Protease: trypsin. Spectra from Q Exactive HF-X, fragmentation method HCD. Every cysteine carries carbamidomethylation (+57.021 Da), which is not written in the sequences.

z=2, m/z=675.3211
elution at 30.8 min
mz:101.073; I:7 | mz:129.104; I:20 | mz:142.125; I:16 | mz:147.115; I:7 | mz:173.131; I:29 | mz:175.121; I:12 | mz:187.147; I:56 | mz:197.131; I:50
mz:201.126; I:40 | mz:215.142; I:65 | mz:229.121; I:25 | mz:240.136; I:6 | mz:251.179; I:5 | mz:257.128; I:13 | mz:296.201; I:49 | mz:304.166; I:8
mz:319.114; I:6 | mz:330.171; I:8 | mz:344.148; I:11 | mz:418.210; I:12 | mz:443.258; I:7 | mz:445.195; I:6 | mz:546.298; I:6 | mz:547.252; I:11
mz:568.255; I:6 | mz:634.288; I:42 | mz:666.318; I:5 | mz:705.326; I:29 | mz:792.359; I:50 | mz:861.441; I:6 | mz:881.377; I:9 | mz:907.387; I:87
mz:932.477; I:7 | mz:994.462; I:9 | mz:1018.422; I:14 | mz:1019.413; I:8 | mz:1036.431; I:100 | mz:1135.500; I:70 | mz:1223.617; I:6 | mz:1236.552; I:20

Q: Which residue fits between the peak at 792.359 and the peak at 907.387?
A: The observed gap, 115.028, agrees with the residue mass of aspartate (D), 115.027.

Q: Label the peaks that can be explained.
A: 175.12: y_1; 304.17: y_2; 418.21: y_3; 547.25: y_4; 634.29: y_5; 705.33: y_6; 792.36: y_7; 907.39: y_8; 1036.43: y_9; 1135.50: y_10; 568.26: y_10(2+); 1236.55: y_11; 215.14: b_2; 443.26: b_4; 445.20: y_8-H2O(2+); 1018.42: y_9-H2O; 1019.41: y_9-NH3; 197.13: b_2-H2O; 296.20: b_3-H2O; 187.15: a_2; 666.32: parent-H2O(2+); 173.13: internal TV-CO; 201.13: internal TV; 229.12: internal VE; 330.17: internal TVE; 344.15: internal VED

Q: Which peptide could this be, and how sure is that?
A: ITVEDSASENER
How sure: very high, 99%

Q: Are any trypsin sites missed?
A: No missed cleavages.

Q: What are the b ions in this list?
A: b2 and b4.

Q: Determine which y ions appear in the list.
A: y1, y2, y3, y4, y5, y6, y7, y8, y9, y10 and y11.